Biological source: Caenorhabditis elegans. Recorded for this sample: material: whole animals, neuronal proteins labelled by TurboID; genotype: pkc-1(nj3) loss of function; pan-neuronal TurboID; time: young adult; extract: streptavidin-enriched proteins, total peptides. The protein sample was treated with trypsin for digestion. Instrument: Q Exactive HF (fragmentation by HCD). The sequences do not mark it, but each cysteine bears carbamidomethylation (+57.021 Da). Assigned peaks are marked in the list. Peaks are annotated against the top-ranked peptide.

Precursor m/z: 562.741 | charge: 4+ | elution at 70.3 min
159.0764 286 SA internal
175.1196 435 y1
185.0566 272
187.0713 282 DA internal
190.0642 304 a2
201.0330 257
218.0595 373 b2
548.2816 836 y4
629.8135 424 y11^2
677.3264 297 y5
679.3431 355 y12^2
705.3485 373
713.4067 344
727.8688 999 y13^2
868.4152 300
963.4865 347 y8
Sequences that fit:
- GCCDDDAPVSAHASKEPFER, probable
Elemental formula: C91H138N28O35S2 | Calculated mass: 2246.9321 Da | Matched intensity: 76% | Bonds covered: 8 of 19 | Protein: RAVE complex protein Rav1 C-terminal domain-containing protein (rbc-1, A0A4V0IKJ4) | Species: Caenorhabditis elegans | Observed mass: 2246.935 Da